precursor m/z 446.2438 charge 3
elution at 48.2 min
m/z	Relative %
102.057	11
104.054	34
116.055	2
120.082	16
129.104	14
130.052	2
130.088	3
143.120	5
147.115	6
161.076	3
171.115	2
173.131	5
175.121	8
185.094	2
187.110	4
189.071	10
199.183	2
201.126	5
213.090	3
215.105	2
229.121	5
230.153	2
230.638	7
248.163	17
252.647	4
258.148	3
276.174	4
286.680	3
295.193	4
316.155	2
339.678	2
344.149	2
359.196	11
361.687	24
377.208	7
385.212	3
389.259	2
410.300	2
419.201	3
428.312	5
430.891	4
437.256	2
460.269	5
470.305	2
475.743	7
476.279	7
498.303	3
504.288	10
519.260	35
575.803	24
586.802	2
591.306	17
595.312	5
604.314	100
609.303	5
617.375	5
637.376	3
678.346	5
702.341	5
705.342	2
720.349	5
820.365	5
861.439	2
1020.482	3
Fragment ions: 102.057 = E immonium; 120.082 = F immonium; 129.104 = y1-H2O; 130.088 = y1-NH3; 147.115 = y1; 230.153 = y2-H2O; 248.163 = y2; 252.647 = b4^2; 276.174 = b2; 344.149 = EDV internal; 359.196 = y3-H2O; 377.208 = y3; 389.259 = b3; 470.305 = KLDL internal; 476.279 = y4; 504.288 = b4; 586.802 = b10-H2O^2; 591.306 = y5; 617.375 = b5; 702.341 = y6-H2O; 720.349 = y6; 861.439 = b7
Possible sequences: {"FKLDLEDVETK": 0.99}
Matched intensity: 30% | Cleavages seen: 9 of 10 | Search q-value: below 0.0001 | Observed mass: 1335.710 Da | Residues whose order the peaks leave open: F1-K2

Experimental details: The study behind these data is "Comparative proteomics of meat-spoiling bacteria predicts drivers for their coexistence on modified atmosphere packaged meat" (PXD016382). Conditions of this sample: material: bacterial cells; medium: meat simulation medium; time: exponential growth phase. The peptides result from digestion with trypsin. Instrument: Q Exactive HF-X, HCD.